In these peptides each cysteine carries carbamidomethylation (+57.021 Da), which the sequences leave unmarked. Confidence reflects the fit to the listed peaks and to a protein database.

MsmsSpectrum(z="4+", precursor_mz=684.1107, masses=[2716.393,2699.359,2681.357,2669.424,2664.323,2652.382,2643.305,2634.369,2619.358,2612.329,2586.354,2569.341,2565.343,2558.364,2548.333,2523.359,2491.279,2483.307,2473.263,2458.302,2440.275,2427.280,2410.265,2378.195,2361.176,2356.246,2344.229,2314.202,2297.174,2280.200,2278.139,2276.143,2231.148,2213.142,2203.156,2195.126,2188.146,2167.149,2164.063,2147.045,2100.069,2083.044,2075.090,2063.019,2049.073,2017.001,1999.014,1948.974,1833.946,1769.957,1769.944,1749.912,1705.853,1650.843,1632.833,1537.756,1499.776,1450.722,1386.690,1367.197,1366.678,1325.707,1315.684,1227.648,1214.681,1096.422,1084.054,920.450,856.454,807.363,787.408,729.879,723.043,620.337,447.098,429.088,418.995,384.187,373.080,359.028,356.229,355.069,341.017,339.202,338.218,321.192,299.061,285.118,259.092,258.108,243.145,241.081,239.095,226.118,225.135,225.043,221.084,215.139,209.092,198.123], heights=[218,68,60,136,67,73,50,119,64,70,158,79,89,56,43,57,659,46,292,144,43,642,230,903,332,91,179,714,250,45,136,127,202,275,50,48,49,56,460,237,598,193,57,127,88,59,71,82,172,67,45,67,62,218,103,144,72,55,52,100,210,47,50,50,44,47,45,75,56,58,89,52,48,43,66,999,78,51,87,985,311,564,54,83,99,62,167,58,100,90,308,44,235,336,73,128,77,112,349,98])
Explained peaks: y6 at 807.363; y7 +I at 920.450; y14 at 1705.853; y15 +K at 1833.946; y16 +D at 1948.974; y17 +N at 2063.019; y18 +T at 2164.063; y20 +TI at 2378.195; y21 +I at 2491.279; y22 +K at 2619.358; b2 +NK at 243.145; b3 +I at 356.229; b21 at 2458.302; b22 +Q at 2586.354; y2-H2O at 258.108; y2-NH3 at 259.092; y7-CH4SO at 856.454; y15-CH4SO at 1769.944; y17-CH4SO at 1999.014; y18-CH4SO at 2100.069; y18-NH3 at 2147.045; y19-CH4SO at 2213.142; y20-CH4SO at 2314.202; y20-NH3 at 2361.176; y21-CH4SO at 2427.280; y21-H2O at 2473.263; b2-H2O at 225.135; b2-NH3 at 226.118; b3-H2O at 338.218; b3-NH3 at 339.202; b21-H2O at 2440.275; b22-NH3 at 2569.341; a22 at 2558.364
Sequences that fit:
* NKITITNDKGRLSKEDIERM(ox)VQE, probability 99%
Chemical formula: C113H197N35O41S
Theoretical neutral mass: 2732.4127 Da
Error: +0.4 ppm
Source protein: Heat shock cognate 71 kDa protein (HSPA8, P11142)
Position in protein: 499-521
Taxon: Homo sapiens

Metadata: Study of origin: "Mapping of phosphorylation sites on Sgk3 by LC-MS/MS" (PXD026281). The sample was obtained from Homo sapiens. Recorded for this sample: strain: HEK 293T cells (expression host); material: purified recombinant Sgk3 protein; extract: GluC digest. Digestion protease: Glu-C. Recorded on Q Exactive. Processing: isotope clusters collapsed and converted to charge 1; other peaks left as measured.